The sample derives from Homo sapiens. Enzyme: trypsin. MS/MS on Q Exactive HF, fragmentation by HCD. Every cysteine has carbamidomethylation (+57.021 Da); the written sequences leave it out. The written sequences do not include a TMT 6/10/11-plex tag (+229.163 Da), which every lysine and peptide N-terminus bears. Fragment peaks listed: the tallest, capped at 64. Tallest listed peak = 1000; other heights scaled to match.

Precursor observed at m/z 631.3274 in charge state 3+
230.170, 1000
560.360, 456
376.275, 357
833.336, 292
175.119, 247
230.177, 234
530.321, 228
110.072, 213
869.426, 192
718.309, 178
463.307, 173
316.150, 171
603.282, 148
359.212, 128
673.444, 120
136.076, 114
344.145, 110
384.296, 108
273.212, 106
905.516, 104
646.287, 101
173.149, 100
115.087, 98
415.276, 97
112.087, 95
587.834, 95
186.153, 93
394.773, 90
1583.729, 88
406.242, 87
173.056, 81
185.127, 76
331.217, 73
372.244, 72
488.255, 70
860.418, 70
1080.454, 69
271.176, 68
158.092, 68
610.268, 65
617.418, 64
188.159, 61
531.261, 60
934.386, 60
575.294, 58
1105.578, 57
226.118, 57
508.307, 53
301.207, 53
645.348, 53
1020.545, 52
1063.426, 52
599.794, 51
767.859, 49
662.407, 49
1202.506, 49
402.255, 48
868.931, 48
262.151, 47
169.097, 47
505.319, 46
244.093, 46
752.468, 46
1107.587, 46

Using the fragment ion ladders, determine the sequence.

Precursor m/z 631.3274, charge 3+, neutral mass 1890.960 Da.

y series (read from the C-terminus; start 19.018, water plus a proton):
y1 376.275: +357.257 = K(+229.16)
y2 463.307: +87.032 = S
y3 560.360: +97.053 = P
y4 673.444: +113.084 = L/I
Between the last y ion and the whole peptide (MH+): 1218.52 = a gap (residues unknown)

b ladder, read from the N-terminal end, beginning with a proton (1.007):
b1 359.212: +358.205 = E with the terminal +229.16
b2 488.255: +129.043 = E
b3 603.282: +115.027 = D
b4 718.309: +115.027 = D
b5 833.336: +115.027 = D
b6 934.386: +101.050 = T
b7 1063.426: +129.040 = E

Given the precursor mass, the b ion at 1063.426 and the y ion at 673.444 break bonds that are 156.10 apart: R

The spectrum is assigned to EEDDDTERLPSK, calculated mass 1890.958 Da. The steps do not tell L from I, so the letters chosen there are not shown by the ladders.

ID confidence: 99%
Marked peaks:
  112.087 imm(R-NH3)
  230.170 intact tag
  331.217 a1
  359.212 b1
  376.275 y1
  415.276 y5^2
  463.307 y2
  488.255 b2
  530.321 y7^2
  560.360 y3
  587.834 y8^2
  603.282 b3
  610.268 b8^2
  645.348 y9^2
  673.444 y4
  718.309 b4
  833.336 b5
  934.386 b6
  1063.426 b7
  1202.506 b8-NH3